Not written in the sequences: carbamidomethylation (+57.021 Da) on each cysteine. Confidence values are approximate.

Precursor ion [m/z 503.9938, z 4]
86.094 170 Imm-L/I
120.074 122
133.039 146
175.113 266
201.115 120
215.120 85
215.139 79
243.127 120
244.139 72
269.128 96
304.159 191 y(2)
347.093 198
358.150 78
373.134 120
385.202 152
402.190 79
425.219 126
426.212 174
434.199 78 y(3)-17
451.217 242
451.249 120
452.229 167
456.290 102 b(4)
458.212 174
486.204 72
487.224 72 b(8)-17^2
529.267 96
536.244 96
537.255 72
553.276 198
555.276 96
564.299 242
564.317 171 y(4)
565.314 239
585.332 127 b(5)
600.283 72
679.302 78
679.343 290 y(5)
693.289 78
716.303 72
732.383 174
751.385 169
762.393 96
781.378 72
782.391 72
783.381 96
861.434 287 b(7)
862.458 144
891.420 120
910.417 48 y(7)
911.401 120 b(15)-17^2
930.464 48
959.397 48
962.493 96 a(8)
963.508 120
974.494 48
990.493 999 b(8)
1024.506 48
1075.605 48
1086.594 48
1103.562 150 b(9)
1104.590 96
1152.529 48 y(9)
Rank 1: VTRVEFEELCADLFER
How sure: 0.99
PTMs: only the fixed ones
Calculated mass: 2011.9673 Da
Share of listed intensity explained: 35%
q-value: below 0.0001
Taxon: Homo sapiens
Order not fixed by the main ion series: V1-V4, F6-E7, C10-A11, L13-F14, E15-R16

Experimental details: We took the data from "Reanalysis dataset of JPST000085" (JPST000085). The origin of the sample is Homo sapiens. Conditions of this sample: strain: 585A1 induced pluripotent stem cell line; material: cells. Proteolysis was carried out with trypsin. The spectra were recorded on TripleTOF 5600.